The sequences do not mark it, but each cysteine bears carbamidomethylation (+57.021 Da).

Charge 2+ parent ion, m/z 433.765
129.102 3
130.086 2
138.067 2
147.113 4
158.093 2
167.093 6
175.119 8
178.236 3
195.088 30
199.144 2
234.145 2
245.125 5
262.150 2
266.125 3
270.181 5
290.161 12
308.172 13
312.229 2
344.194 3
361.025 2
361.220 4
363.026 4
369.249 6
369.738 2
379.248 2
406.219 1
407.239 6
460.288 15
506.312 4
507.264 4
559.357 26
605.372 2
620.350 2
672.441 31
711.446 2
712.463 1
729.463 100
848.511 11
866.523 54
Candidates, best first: {"HGLVVVSR": "99%"}
PTMs: none; Matched intensity: 88%; Backbone bonds with an ion: 7 of 7; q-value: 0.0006; Protein: Nicotinamide-nucleotide adenylyltransferase (LOC113495149, A0A7E5VMK7); Location: 181-188; Protein's organism: Trichoplusia ni; Measured neutral mass: 865.515 Da; Residues whose order the peaks leave open: none
Peak labels: y(7) (729.463), precursor (866.523), y(6) (672.441), b(2) (195.088), y(5) (559.357), y(4) (460.288), b(3) (308.172), b(3)-H2O (290.161), y(1) (175.119), int GLVV (369.249), a(2) (167.093), b(4) (407.239), int GLV (270.181), y(2)-NH3 (245.125), y(3) (361.220), b(5) (506.312), y(3)-NH3 (344.194), y(1)-NH3 (158.093), y(7)-H2O (711.446), a(4) (379.248), int LVV (312.229), y(2) (262.150), b(6) (605.372), int VV (199.144)

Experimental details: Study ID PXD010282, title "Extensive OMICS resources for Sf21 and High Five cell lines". Species listed for the study: Spodoptera frugiperda and Trichoplusia ni. Conditions of this sample: strain: High Five; material: cells; extract: tryptic peptides, high pH reversed-phase prefractionated; method: MaxQuant Andromeda peak list, HCD FTMS. The peptides come from proteins digested with trypsin. Where isotope peaks gave a fragment's charge, it was converted to its singly charged m/z.